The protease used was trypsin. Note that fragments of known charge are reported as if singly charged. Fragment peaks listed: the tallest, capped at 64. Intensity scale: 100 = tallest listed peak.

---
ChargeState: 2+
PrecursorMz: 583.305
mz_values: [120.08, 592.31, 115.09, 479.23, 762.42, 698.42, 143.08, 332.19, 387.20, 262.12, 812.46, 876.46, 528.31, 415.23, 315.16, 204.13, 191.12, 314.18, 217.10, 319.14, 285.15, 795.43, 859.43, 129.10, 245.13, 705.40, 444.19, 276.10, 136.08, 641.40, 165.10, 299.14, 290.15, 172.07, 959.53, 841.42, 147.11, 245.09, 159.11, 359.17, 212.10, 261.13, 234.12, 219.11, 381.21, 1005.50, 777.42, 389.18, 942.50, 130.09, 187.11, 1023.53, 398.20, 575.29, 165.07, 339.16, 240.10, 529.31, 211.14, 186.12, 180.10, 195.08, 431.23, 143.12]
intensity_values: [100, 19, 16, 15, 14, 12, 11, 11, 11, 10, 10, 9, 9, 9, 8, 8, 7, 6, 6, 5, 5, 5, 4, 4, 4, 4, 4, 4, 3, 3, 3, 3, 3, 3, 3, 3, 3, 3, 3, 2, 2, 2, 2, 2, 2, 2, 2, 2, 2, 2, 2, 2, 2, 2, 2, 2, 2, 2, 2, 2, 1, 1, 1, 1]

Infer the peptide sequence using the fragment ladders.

The precursor, m/z 583.305 with charge state 2+, has neutral mass 1164.595 Da.

From the C-terminus, the y series, with water plus one proton (19.018) as its origin:
y1 147.11: +128.09 = K
y2 204.13: +57.02 = G
y3 332.19: +128.06 = Q
y4 479.23: +147.04 = M(+15.99)
y5 592.31: +113.08 = L/I
y6 705.40: +113.09 = L/I
y7 762.42: +57.02 = G
y8 876.46: +114.04 = N
y9 1023.53: +147.07 = F
Gap between the last y ion and the whole peptide (MH+): 142.07 = a gap consistent with A + A

b series, N-terminal end first, starting from the mass of a proton (1.007):
b2 143.08: +142.07 = a gap consistent with A + A
b3 290.15: +147.07 = F

Partial sequence: <gap 142.07>FNGLLM[Oxidation]QGK. Leu and Ile weigh the same, so both are written L.

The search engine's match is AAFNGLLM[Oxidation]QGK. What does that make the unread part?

AA weighs 142.074, for the gap of 142.07.
Total: 1164.596 Da calculated, 1164.595 Da from the precursor.

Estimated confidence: confident, 99%
Fragment matches: 115.09: a2; 120.08: Imm-F; 129.10: y1-18; 130.09: y1-17; 143.08: b2; 147.11: y1; 172.07: internal NG; 186.12: y2-18; 187.11: y2-17; 191.12: internal AF-28; 204.13: y2; 219.11: internal AF; 234.12: internal FN-28; 261.13: internal LM[Oxidation]; 262.12: internal FN; 276.10: internal M[Oxidation]Q; 285.15: internal NGL; 290.15: b3; 314.18: y3-18; 315.16: y3-17; 319.14: internal FNG; 332.19: y3; 415.23: y4-64; 431.23: internal GLLM[Oxidation]; 444.19: b5-17; 479.23: y4; 528.31: y5-64; 575.29: y5-17; 592.31: y5; 641.40: y6-64; 698.42: y7-64; 705.40: y6; 762.42: y7; 812.46: y8-64; 859.43: y8-17; 876.46: y8; 959.53: y9-64; 1023.53: y9